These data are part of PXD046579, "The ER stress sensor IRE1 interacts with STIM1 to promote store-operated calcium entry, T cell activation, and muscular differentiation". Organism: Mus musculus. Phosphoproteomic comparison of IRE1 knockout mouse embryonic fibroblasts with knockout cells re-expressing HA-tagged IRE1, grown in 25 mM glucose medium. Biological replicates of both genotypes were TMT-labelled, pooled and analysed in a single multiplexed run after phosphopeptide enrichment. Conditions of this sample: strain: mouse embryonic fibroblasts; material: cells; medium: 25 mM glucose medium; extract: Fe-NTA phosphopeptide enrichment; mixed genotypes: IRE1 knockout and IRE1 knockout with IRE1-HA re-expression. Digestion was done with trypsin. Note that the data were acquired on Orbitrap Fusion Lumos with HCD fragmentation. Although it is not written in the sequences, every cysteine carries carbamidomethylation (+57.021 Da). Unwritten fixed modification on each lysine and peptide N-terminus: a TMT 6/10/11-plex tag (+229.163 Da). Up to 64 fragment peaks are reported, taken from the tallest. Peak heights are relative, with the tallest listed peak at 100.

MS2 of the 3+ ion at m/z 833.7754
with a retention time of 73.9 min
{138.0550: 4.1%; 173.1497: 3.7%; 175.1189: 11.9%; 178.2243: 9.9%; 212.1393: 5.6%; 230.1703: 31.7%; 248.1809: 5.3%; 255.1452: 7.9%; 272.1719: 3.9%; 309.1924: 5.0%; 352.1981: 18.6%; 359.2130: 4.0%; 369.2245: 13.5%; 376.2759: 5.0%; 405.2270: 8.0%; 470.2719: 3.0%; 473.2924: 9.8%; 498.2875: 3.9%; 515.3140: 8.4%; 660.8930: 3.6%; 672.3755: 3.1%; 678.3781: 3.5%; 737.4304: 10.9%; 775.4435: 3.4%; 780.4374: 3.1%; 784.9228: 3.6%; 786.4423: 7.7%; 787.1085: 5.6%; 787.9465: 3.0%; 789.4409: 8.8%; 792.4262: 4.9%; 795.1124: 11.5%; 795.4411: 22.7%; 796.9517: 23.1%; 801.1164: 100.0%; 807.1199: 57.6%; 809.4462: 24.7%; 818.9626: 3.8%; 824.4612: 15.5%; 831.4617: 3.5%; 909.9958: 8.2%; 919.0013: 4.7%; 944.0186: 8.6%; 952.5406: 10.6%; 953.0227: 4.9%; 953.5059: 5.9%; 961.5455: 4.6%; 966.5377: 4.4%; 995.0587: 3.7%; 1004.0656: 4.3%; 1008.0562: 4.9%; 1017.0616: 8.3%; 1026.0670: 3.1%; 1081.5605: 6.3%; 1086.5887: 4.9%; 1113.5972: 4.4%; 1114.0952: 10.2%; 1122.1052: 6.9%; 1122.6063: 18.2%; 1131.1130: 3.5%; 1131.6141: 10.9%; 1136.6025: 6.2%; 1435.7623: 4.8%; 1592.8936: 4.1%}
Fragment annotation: 175.1189 is y1 +R; 272.1719 is y2 +P; 369.2245 is y3 +P; 470.2719 is y4 +T; 737.4304 is y7 +PGI; 824.4612 is y8 +S; 953.5059 is y9 +E; 1081.5605 is y10 +Q; 1592.8936 is y13 +PGK; 796.9517 is y13(2+); 359.2130 is b1 +E; 515.3140 is b2 +R; 255.1452 is y2-NH3; 352.1981 is y3-NH3; 787.9465 is y13-H2O(2+); 831.4617 is y14-H3PO4(2+); 944.0186 is y16-H3PO4(2+); 498.2875 is b2-NH3; 809.4462 is b5-H3PO4; 405.2270 is b5-H3PO4(2+); 660.8930 is b8-H3PO4(2+); 789.4409 is b10-H3PO4(2+); 909.9958 is b13-H3PO4(2+); 966.5377 is b14-H3PO4(2+); 1017.0616 is b15-H3PO4(2+); 801.1164 is precursor-H3PO4(3+); 230.1703 is intact tag
ID: ERPQS[+79.9663]PGKQESPGITPPR
Estimated probability: 99%
Other candidates: n/a
PTMs: phosphorylation on S5; Molecular formula: C99[13C]8H178N29[15N]2O35P; Precursor error: -0.2 ppm; Backbone bonds with an ion: 11 of 17; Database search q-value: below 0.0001; Protein match: Proliferation marker protein Ki-67 (Mki67, E9PVX6); Species: Mus musculus; Precursor neutral mass: 2498.304 Da